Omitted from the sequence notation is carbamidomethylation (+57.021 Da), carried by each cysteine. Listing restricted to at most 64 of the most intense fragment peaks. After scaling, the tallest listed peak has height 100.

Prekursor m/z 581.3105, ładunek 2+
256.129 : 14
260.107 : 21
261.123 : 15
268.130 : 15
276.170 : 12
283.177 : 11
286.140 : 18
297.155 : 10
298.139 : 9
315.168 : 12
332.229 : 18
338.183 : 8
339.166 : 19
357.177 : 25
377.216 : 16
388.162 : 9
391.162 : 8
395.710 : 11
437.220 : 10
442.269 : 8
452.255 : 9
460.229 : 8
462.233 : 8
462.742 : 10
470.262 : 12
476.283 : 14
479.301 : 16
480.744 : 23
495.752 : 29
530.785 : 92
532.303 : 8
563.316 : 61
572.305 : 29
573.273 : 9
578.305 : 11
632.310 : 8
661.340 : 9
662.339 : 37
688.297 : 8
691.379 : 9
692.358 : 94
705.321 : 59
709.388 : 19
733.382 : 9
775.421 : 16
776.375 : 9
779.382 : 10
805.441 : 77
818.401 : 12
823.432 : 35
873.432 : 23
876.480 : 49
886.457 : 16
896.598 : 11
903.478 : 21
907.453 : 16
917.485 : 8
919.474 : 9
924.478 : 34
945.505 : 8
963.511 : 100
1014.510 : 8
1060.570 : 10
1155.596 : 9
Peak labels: 276.170 y2, 377.216 y3, 476.283 y4, 563.316 y5, 692.358 y6, 805.441 y7, 876.480 y8, 963.511 y9, 1060.570 y10, 530.785 y10^2, 286.140 b3, 357.177 b4, 470.262 b5, 886.457 b9, 945.505 y9-18, 268.130 b3-18, 339.166 b4-18, 452.255 b5-18, 442.269 a5, 572.305 p-18^2, 256.129 internal-PSA
Top hit: TPSALESVTTR
Reliability: 0.99
Close rivals: none
Chemical formula: C48H84N14O19
Precursor mass error: +2.3 ppm
Matched intensity: 52%
Species: Myxococcus xanthus
Neutral mass: 1160.606 Da
Another precursor seems to contribute: GKEFQDITNETFKGK [z=3] - 315.168 b3, 332.229 y3, 462.233 b4, 479.301 y4, 705.321 b6, 709.388 y6, 818.401 b7, 823.432 y7, 924.478 y8

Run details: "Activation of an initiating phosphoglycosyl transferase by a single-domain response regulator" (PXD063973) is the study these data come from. Species: Myxococcus xanthus DK 1622. Recorded for this sample: strain: DK1622 background; material: cells. enzyme=trypsin. The instrument in this experiment was Orbitrap Exploris 480; ions were fragmented by HCD.